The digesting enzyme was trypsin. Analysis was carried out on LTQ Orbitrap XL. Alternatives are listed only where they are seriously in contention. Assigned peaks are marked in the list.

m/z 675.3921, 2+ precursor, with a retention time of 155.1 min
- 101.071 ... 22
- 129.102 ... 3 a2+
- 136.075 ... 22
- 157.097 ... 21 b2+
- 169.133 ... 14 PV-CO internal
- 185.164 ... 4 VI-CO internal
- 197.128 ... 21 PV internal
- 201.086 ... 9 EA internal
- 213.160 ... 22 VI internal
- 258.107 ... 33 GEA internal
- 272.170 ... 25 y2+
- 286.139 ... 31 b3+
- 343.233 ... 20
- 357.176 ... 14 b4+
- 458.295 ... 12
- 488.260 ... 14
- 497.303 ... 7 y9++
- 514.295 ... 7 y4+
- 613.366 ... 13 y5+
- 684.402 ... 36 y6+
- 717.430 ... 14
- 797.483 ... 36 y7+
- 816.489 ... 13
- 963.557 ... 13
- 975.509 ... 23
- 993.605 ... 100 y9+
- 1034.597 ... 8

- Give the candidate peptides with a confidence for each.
  VGEAPVIAVIEPR, probability 99%

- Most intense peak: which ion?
  At m/z 993.605 the ion is y9+, which denotes the last 9 residues (PVIAVIEPR), charge 1+.

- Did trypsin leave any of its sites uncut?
  None present.